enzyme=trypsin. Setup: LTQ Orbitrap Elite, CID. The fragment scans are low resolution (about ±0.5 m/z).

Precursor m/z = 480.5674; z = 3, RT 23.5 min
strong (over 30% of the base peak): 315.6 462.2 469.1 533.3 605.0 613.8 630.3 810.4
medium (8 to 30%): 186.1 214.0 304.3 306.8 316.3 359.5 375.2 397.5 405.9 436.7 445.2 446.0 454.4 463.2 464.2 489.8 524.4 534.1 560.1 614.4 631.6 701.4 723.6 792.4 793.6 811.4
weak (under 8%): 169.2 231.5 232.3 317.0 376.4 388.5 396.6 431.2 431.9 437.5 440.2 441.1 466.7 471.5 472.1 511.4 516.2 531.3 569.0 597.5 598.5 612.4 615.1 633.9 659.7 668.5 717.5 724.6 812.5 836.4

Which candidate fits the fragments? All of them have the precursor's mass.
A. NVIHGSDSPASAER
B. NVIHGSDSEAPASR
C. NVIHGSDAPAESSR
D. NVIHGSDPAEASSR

Choice A, NVIHGSDSPASAER. Matched b and y ions stand at 19 for A, 12 for B, 10 for C and 9 for D.

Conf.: 99%
Peak identities: 186.1 a2; 214.0 b2; 304.3 y2; 315.6 y6^2+; 359.5 y7^2+; 375.2 y3; 376.4 y3 13C; 405.9 b8^2+; 445.2 y4-NH3 or b9-H2O^2+; 454.4 b9^2+; 462.2 y4; 463.2 y4 13C; 489.8 b10^2+; 524.4 b11-H2O^2+; 533.3 y5; 534.1 y5 13C; 569.0 b12^2+; 605.0 y12-H2O^2+; 612.4 y6-H2O; 613.8 y12^2+; 630.3 y6; 717.5 y7; 810.4 b8; 811.4 b8 13C